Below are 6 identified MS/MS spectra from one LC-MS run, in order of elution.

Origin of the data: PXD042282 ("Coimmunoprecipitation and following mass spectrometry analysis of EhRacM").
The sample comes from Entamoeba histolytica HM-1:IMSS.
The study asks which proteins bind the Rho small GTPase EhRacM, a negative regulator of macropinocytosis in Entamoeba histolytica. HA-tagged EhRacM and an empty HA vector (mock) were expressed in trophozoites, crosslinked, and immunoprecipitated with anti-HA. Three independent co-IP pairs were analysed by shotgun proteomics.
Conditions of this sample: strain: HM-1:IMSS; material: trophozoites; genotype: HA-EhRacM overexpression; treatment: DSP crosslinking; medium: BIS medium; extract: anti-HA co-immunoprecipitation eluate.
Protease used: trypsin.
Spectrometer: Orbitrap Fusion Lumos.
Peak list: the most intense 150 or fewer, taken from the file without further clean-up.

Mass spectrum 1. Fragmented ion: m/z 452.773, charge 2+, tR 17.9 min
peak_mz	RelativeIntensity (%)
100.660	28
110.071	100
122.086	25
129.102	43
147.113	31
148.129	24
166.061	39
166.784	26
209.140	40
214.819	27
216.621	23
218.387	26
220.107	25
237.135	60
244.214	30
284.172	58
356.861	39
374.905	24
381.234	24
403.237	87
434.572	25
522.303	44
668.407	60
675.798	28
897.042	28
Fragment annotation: immonium H at 110.071, y1-H2O at 129.102, y1 at 147.113, a2 at 209.140, b2 at 237.135, y2 at 284.172, y7^2 at 403.237, b5 at 522.303, y6 at 668.407
Candidates, best first: {"VHATLVHK": "99%"}
Calculated monoisotopic mass: 903.5290 Da

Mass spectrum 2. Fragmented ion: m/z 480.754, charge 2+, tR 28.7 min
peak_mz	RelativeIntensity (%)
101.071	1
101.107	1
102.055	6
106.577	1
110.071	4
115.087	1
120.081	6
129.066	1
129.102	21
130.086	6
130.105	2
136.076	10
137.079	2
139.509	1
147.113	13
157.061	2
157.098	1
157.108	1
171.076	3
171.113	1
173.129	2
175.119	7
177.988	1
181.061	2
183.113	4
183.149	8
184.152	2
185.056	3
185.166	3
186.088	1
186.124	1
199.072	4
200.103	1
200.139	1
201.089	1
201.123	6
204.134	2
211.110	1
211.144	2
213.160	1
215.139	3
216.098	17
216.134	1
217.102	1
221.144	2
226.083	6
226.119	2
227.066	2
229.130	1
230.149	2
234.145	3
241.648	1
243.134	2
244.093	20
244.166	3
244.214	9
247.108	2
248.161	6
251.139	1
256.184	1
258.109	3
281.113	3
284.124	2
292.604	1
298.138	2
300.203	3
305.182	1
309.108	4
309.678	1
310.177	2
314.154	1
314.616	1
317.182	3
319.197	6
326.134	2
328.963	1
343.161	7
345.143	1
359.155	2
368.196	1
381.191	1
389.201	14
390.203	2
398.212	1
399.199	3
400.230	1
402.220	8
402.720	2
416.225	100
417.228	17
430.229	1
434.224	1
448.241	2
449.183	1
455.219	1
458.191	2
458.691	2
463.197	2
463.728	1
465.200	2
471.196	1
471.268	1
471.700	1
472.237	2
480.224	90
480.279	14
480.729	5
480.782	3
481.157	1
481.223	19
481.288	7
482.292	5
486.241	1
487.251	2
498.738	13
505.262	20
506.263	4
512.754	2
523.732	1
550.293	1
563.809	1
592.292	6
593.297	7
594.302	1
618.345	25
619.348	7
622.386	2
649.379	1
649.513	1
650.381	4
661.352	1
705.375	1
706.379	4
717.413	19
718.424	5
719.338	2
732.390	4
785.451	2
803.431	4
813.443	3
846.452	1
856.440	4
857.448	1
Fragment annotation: immonium K at 101.107, immonium E at 102.055, y1-H2O at 129.102, y1-NH3 at 130.086, y1-H2O+i at 130.105, y1 at 147.113, a2 at 216.098, a2+i at 217.102, b2-H2O at 226.083, b2-NH3 at 227.066, y2-H2O at 230.149, b2 at 244.093, y2 at 248.161, internal GEA at 258.109, y6^2 at 309.678, y3 at 319.197, b3-NH3 at 326.134, b3 at 343.161, internal GEAT at 359.155, y4-H2O at 430.229, y4 at 448.241, parent-NH3^2 at 472.237, y5-H2O at 487.251, y5 at 505.262, y5+i at 506.263, y6 at 618.345, y6+i at 619.348, y7 at 717.413, y8 at 846.452
Candidates, best first: {"NEVIGEATK": "99%"}
Calculated monoisotopic mass: 959.4924 Da

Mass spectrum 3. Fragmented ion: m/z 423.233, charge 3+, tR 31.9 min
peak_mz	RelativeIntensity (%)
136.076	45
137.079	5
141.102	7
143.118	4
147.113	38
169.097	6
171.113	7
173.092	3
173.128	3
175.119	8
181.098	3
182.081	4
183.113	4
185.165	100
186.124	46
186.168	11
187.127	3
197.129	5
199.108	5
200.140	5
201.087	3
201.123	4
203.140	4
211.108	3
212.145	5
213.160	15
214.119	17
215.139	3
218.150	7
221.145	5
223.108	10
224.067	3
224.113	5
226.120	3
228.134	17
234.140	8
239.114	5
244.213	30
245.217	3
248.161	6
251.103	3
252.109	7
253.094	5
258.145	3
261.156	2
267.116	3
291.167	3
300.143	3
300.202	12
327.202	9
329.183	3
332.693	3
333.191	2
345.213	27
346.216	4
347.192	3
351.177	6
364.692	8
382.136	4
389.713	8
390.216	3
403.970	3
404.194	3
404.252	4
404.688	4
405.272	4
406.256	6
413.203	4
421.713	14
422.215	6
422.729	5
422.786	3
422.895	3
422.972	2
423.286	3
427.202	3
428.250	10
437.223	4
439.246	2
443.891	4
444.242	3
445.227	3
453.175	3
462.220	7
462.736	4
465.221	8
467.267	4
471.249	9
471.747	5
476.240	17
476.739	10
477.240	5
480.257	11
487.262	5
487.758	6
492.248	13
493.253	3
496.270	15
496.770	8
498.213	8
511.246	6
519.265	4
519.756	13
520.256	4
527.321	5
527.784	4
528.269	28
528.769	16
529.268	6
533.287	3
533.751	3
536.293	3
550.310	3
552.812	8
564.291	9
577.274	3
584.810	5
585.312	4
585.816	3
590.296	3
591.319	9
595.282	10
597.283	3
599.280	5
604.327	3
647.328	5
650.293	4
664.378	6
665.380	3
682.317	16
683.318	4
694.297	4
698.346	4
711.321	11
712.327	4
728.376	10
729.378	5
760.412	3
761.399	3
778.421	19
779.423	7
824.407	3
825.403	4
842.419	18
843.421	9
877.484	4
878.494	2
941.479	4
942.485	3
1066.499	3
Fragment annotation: y1 at 147.113, a2 at 185.165, a2+i at 186.168, b2 at 213.160, y2 at 248.161, b3 at 327.202, y6-CH4SO^2 at 332.693, y3 at 345.213, y3+i at 346.216, internal VNH at 351.177, y6^2 at 364.692, y7-NH3^2 at 413.203, y4-CH4SO at 428.250, y8-CH4SO^2 at 439.246, y8-NH3^2 at 462.736, internal NVNH at 465.221, y8^2 at 471.249, y8^2+i at 471.747, y4 at 492.248, y4+i at 493.253, y9-CH4SO^2 at 496.270, y9-CH4SO^2+i at 496.770, internal NHVM[+15.9949] at 498.213, y9-H2O^2 at 519.265, y9-NH3^2 at 519.756, y9-NH3^2+i at 520.256, y5-CH4SO at 527.321, y9^2 at 528.269, y9^2+i at 528.769, y9^2+2i at 529.268, y10-CH4SO^2 at 552.812, y10^2 at 584.810, y10^2+i at 585.312, y10^2+2i at 585.816, y5 at 591.319, y6-CH4SO at 664.378, y6-CH4SO+i at 665.380, y6 at 728.376, y6+i at 729.378, y7-CH4SO at 778.421, y7-CH4SO+i at 779.423, y7-H2O at 824.407, y7 at 842.419, y7+i at 843.421, y8-CH4SO at 877.484, y8-CH4SO+i at 878.494, y8 at 941.479, y8+i at 942.485
Candidates, best first: {"VINVNHVM[+15.9949]PTK": "99%"}
Calculated monoisotopic mass: 1266.6754 Da
Likely also present: YSDFGTR (2+, m/z 423.19): y1 at 175.119, b2 at 251.103, y3 at 333.191, y4 at 480.257, y5 at 595.282, y6 at 682.317

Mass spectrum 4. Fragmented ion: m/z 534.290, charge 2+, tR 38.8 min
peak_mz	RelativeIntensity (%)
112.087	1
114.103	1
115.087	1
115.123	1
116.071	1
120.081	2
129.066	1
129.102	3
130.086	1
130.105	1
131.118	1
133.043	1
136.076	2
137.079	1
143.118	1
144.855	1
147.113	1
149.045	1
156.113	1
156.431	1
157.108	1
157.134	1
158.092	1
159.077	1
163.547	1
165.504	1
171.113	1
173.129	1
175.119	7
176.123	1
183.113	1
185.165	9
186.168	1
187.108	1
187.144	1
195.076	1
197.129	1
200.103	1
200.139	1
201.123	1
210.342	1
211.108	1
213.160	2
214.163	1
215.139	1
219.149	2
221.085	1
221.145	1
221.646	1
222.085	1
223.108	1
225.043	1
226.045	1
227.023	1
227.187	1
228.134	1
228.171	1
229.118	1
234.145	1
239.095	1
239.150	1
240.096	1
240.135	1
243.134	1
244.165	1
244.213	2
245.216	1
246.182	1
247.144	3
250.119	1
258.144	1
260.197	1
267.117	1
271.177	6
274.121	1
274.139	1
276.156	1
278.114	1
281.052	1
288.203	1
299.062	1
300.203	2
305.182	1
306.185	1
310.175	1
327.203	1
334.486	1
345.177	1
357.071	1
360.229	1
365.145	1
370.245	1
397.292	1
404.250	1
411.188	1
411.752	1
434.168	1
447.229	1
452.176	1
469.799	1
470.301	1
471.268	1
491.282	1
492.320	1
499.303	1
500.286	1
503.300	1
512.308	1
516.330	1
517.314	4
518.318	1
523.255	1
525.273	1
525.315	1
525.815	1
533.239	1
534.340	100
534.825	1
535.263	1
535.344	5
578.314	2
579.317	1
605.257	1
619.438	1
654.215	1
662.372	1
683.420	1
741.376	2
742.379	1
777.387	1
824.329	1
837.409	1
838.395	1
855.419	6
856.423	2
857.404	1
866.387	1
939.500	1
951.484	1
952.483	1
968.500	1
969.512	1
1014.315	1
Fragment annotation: y1-H2O at 129.102, y1-NH3 at 130.086, y1-H2O+i at 130.105, immonium Y at 136.076, immonium Y+i at 137.079, y1 at 147.113, a2 at 185.165, a2+i at 186.168, b2 at 213.160, b2+i at 214.163, y2 at 234.145, internal SVA-H2O at 240.135, internal SVA at 258.144, internal SSV at 274.139, y3 at 305.182, y3+i at 306.185, b3-NH3 at 310.175, b3 at 327.203, internal SSVA at 345.177, internal NYS at 365.145, y4 at 404.250, internal NYSS at 452.176, y5 at 491.282, y6 at 578.314, y6+i at 579.317, y7 at 741.376, y7+i at 742.379, y8-H2O at 837.409, y8-NH3 at 838.395, y8 at 855.419, y8+i at 856.423, y9-NH3 at 951.484, y9-NH3+i at 952.483, y9 at 968.500, y9+i at 969.512
Candidates, best first: {"VINYSSVASK": "99%"}
Calculated monoisotopic mass: 1066.5659 Da

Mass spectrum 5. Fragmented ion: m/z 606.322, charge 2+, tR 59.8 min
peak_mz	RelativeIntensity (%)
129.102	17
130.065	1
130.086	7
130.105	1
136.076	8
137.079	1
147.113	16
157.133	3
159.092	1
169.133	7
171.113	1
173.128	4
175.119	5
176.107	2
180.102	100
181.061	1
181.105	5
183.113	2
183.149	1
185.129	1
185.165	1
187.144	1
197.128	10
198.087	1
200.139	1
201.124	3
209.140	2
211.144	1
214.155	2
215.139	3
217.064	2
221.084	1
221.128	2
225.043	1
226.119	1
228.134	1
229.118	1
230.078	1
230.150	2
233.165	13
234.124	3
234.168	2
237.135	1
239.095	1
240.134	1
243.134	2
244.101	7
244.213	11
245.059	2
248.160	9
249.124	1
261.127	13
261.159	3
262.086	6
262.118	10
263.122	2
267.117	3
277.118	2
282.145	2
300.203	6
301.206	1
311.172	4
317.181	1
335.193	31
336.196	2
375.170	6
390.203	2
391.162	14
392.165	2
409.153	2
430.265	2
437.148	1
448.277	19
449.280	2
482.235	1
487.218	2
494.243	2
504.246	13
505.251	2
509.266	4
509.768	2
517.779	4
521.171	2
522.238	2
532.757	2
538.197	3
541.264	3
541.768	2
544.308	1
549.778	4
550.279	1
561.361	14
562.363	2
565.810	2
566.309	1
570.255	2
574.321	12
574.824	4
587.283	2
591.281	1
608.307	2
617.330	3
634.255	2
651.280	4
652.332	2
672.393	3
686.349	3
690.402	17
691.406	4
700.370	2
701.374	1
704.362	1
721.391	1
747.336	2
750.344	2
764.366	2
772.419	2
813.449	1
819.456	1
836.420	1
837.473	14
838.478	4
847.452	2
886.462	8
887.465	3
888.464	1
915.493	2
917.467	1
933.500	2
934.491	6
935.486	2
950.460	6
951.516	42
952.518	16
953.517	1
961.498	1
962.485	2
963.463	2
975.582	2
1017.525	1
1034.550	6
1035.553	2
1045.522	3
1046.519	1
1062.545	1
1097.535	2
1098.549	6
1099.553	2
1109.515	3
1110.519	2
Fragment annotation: y1-H2O at 129.102, y1-NH3 at 130.086, y1-H2O+i at 130.105, y1 at 147.113, b2-CH4SO at 197.128, y2-H2O at 230.150, y2 at 248.160, b2 at 261.127, b3-CH4SO at 311.172, y3-H2O at 317.181, y3 at 335.193, y3+i at 336.196, b3 at 375.170, internal FEI at 390.203, internal NFE at 391.162, internal NFE+i at 392.165, internal M[+15.9949]NF at 409.153, y4-H2O at 430.265, y4 at 448.277, y4+i at 449.280, a4 at 494.243, internal NFEI at 504.246, internal NFEI+i at 505.251, y9-CH4SO^2 at 517.779, b4 at 522.238, internal M[+15.9949]NFE at 538.197, y9-NH3^2 at 541.264, y9-NH3^2+i at 541.768, y9^2 at 549.778, y9^2+i at 550.279, y5 at 561.361, y5+i at 562.363, parent-CH4SO^2 at 574.321, parent-CH4SO^2+i at 574.824, b5-CH4SO at 587.283, b5-NH3 at 634.255, b5 at 651.280, y6-H2O at 672.393, y6 at 690.402, y6+i at 691.406, b6-CH4SO at 700.370, b6-CH4SO+i at 701.374, b6-NH3 at 747.336, b6 at 764.366, b7-CH4SO at 813.449, y7-H2O at 819.456, y7 at 837.473, y7+i at 838.478, y8-H2O at 933.500, y8-NH3 at 934.491, y8-NH3+i at 935.486, y8 at 951.516, y8+i at 952.518, y8+2i at 953.517, y9-CH4SO at 1034.550, y9-CH4SO+i at 1035.553, y9 at 1098.549, y9+i at 1099.553
Candidates, best first: {"LM[+15.9949]NFEIISTK": "99%"}
Calculated monoisotopic mass: 1210.6268 Da
Likely also present: LFNDIM[+15.9949]NSLK (2+, m/z 605.81): b2 at 261.159, y5 at 608.307, y6 at 721.391, b6 at 750.344, y7 at 836.420, y8 at 950.460, y9 at 1097.535

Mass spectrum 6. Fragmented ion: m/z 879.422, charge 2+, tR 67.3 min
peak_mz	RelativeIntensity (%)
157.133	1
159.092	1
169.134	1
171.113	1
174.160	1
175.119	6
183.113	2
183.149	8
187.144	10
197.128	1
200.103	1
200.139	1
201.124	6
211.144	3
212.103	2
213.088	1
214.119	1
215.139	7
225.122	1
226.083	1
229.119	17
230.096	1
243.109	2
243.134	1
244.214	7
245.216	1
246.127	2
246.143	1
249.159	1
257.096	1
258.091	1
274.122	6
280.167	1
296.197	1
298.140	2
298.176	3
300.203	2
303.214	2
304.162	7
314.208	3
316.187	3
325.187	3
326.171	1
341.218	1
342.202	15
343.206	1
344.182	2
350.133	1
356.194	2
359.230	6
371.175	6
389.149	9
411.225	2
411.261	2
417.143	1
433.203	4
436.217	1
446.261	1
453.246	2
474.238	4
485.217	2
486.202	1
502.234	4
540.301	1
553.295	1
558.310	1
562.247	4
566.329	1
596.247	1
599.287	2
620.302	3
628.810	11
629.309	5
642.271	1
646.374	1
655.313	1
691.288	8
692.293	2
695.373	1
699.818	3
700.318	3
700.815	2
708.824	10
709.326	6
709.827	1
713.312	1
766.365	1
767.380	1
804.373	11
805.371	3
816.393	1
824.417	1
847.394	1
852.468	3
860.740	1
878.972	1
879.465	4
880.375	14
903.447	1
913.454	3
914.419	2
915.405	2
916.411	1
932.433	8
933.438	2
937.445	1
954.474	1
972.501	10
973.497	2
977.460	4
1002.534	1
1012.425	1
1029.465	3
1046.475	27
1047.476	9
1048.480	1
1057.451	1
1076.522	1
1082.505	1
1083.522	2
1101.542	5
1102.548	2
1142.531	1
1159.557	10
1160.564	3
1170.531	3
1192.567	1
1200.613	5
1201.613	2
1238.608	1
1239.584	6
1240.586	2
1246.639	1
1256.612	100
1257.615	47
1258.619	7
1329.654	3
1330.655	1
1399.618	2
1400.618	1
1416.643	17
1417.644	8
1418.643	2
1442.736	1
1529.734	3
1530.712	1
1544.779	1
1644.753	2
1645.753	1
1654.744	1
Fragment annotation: y1 at 175.119, internal PI-CO at 183.149, a2 at 201.124, internal PI at 211.144, internal LE-H2O at 225.122, b2 at 229.119, internal C[+57.0215]P-CO at 230.096, internal NQ at 243.109, internal LE at 243.134, internal IC[+57.0215]-CO at 246.127, internal C[+57.0215]P at 258.091, internal IC[+57.0215] at 274.122, y2 at 304.162, a3 at 314.208, internal PIN at 325.187, b3 at 342.202, b3+i at 343.206, internal INQ at 356.194, internal IC[+57.0215]P at 371.175, internal DIC[+57.0215] at 389.149, y3 at 433.203, internal PINQ at 453.246, a4 at 474.238, internal C[+57.0215]PIN at 485.217, internal DIC[+57.0215]P at 486.202, b4 at 502.234, y4 at 562.247, internal PINQL at 566.329, b5 at 599.287, y10-NH3^2 at 620.302, y10^2 at 628.810, y10^2+i at 629.309, y5 at 691.288, y5+i at 692.293, internal PINQLE at 695.373, y11-H2O^2 at 699.818, y11-H2O^2+i at 700.318, y11-H2O^2+2i at 700.815, y11^2 at 708.824, y11^2+i at 709.326, y11^2+2i at 709.827, y6 at 804.373, y6+i at 805.371, y7-H2O at 914.419, y7-NH3 at 915.405, y7-NH3+i at 916.411, y7 at 932.433, y7+i at 933.438, b8-NH3 at 937.445, b8 at 954.474, y8 at 1046.475, y8+i at 1047.476, y8+2i at 1048.480, y9-NH3 at 1142.531, y9 at 1159.557, y9+i at 1160.564, y10-H2O at 1238.608, y10-NH3 at 1239.584, y10-NH3+i at 1240.586, y10 at 1256.612, y10+i at 1257.615, y10+2i at 1258.619, y11-NH3 at 1399.618, y11-NH3+i at 1400.618, y11 at 1416.643, y11+i at 1417.644, y11+2i at 1418.643, y12 at 1529.734, y13 at 1644.753, y13+i at 1645.753
Candidates, best first: {"IDIC[+57.0215]PINQLEEEER": "99%"}
Calculated monoisotopic mass: 1756.8302 Da
Likely also present: TITLEVEPNDSIDAIK (2+, m/z 879.46): b2 at 215.139, b3 at 316.187, y4 at 446.261, b5 at 558.310, y6 at 646.374, y9 at 972.501, y10 at 1101.542, y11 at 1200.613, y12 at 1329.654, y13 at 1442.736